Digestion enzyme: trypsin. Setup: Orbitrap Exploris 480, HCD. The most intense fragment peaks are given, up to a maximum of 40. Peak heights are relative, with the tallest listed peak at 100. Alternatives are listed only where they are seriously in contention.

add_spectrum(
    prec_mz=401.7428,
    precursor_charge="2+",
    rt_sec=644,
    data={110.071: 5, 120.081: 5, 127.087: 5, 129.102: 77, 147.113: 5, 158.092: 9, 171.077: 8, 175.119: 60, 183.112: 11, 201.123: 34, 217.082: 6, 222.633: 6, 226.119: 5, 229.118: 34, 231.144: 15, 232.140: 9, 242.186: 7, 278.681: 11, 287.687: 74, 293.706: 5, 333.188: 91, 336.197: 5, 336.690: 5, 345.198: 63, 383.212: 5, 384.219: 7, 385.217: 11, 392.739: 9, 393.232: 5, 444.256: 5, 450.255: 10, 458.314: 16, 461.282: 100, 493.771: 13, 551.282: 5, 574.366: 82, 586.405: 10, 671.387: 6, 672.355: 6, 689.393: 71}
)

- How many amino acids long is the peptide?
  Its length is 7 residues.

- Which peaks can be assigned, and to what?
  y1-NH3+ at 158.092, y1+ at 175.119, a2+ at 201.123, y4-NH3++ at 222.633, b2+ at 229.118, y4++ at 231.144, y2+ at 232.140, internal LK at 242.186, y5-H2O++ at 278.681, y5++ at 287.687, y3+ at 333.188, y6-H2O++ at 336.197, y6-NH3++ at 336.690, y6++ at 345.198, parent-H2O++ at 392.739, parent-NH3++ at 393.232, y4-NH3+ at 444.256, y4+ at 461.282, y5+ at 574.366, y6-H2O+ at 671.387, y6+ at 689.393

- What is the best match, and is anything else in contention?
  1. LDLKTGR | near certain